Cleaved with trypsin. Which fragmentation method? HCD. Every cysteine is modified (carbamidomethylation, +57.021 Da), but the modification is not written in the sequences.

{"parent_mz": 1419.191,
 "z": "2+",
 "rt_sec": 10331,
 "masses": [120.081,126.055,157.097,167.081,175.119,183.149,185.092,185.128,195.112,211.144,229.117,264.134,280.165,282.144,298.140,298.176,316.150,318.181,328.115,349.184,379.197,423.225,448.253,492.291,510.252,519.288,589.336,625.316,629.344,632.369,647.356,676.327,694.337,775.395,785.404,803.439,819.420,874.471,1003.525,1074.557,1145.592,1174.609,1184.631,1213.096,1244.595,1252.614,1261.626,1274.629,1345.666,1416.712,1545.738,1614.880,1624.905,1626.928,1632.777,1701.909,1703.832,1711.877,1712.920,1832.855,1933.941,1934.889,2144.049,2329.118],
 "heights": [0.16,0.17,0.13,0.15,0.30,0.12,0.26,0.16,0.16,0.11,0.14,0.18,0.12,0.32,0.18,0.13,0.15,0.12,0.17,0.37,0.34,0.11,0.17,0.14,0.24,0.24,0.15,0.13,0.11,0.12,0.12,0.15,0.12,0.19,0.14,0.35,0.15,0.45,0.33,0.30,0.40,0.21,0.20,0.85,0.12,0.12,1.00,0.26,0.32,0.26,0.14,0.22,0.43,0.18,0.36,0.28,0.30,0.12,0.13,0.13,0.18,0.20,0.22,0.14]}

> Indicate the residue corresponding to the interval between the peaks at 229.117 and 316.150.
It works out to 87.033, which fits serine (S) (residue mass 87.032).

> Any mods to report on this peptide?
No.

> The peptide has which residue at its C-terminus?
Arginine (R)

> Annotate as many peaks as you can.
175.119 is y1 +R; 349.184 is y3 +SS; 448.253 is y4 +V; 519.288 is y5 +A; 632.369 is y6 +L; 803.439 is y8 +GN; 874.471 is y9 +A; 1003.525 is y10 +E; 1074.557 is y11 +A; 1145.592 is y12 +A; 1274.629 is y13 +E; 1345.666 is y14 +A; 1416.712 is y15 +A; 1545.738 is y16 +E; 1632.777 is y17 +S; 1703.832 is y18 +A; 1832.855 is y19 +E; 1933.941 is y20 +T; 2144.049 is y22 +PI; 1213.096 is y25²⁺ +PPS; 1261.626 is y26²⁺ +P; 229.117 is b2 +LD; 316.150 is b3 +S; 510.252 is b5 +PP; 694.337 is b7 +PS; 1252.614 is y26-H2O²⁺; 298.140 is b3-H2O; 676.327 is b7-H2O; 157.097 is int. SP-CO; 167.081 is int. SP-H2O; 183.149 is int. PI-CO; 185.092 is int. SP; 185.128 is int. LA; 195.112 is int. PP; 211.144 is int. PI; 264.134 is int. SPP-H2O; 280.165 is int. SPI-H2O; 282.144 is int. SPP; 298.176 is int. SPI; 379.197 is int. SPPP; 589.336 is int. PPPSPI; 625.316 is int. PSPITE

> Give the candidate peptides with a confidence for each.
LDSPPPSPITEASEAAEAAEAGNLAVSSR - 0.99

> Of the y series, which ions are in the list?
y1, y3, y4, y5, y6, y8, y9, y10, y11, y12, y13, y14, y15, y16, y17, y18, y19, y20, y22, y25 and y26.

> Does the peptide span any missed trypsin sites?
Missed cleavages: none.

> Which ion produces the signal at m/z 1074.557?
That peak, m/z 1074.557, is y11: the last 11 residues (AEAGNLAVSSR), charge 1+.

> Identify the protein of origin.
182 kDa tankyrase-1-binding protein (TNKS1BP1, Q9C0C2), residues 492 to 520.